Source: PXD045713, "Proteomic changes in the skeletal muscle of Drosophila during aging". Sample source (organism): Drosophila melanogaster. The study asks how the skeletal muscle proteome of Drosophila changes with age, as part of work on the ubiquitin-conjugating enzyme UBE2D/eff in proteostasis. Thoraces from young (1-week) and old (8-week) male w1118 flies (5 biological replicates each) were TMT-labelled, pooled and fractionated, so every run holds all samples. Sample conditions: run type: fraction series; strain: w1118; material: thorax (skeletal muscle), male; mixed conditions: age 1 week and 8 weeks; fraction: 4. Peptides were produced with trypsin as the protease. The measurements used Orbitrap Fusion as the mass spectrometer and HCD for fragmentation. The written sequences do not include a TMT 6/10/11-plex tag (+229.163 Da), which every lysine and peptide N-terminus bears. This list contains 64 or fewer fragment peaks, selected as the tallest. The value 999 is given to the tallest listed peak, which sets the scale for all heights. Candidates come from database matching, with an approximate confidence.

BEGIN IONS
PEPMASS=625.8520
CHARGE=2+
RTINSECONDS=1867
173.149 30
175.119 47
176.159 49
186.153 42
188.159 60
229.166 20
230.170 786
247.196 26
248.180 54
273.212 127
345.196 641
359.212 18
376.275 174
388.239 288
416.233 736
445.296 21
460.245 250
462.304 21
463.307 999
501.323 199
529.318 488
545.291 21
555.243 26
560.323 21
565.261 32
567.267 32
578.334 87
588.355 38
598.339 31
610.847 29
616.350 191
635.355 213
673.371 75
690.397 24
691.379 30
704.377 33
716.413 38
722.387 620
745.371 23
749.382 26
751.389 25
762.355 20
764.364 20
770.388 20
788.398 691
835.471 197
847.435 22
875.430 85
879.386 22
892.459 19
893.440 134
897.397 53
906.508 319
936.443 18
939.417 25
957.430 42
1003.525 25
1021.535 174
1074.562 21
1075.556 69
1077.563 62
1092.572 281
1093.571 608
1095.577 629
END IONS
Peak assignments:
m/z 230.170: whole tag
m/z 345.196: b1
m/z 376.275: y1
m/z 388.239: a2
m/z 416.233: b2
m/z 445.296: y2-H2O
m/z 463.307: y2
m/z 501.323: a3
m/z 529.318: b3
m/z 560.323: y3-H2O
m/z 578.334: y3
m/z 588.355: a4
m/z 598.339: b4-H2O
m/z 616.350: b4
m/z 635.355: y4
m/z 673.371: b5
m/z 704.377: y5-H2O
m/z 722.387: y5
m/z 770.388: b6-H2O
m/z 788.398: b6
m/z 835.471: y6
m/z 847.435: a7
m/z 875.430: b7
m/z 906.508: y7
Candidates:
* DAISGDSK (confidence 80%)
* DALSGDSK (confidence 20%)